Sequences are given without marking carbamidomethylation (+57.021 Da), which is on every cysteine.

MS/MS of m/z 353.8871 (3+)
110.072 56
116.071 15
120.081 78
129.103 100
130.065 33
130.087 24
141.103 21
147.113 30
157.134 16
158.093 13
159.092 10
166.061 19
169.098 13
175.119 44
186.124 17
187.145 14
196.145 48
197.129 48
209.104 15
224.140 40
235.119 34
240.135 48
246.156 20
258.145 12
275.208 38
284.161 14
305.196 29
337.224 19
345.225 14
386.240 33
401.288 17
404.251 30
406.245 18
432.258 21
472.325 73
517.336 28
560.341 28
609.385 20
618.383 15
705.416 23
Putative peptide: QLLSTLEKK 99%
PTMs: none
Elemental formula: C47H86N12O15
Error: +5.6 ppm
Intensity explained: 32%
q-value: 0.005
From protein: Myosin-14 (Myh14, Q6URW6)
Location: 1462-1470
Protein's organism: Mus musculus
Fragment matches:
129.103,y1-H2O
224.140,b2-H2O
275.208,y2
386.240,y3-H2O
147.113,y1
404.251,y3
517.336,y4
130.087,y1-NH3
705.416,y6
337.224,b3-H2O
618.383,y5

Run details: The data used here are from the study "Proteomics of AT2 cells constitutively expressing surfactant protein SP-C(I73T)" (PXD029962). Biological source: Mus musculus. Digest: trypsin. Instrument = Q Exactive HF; fragmentation = HCD.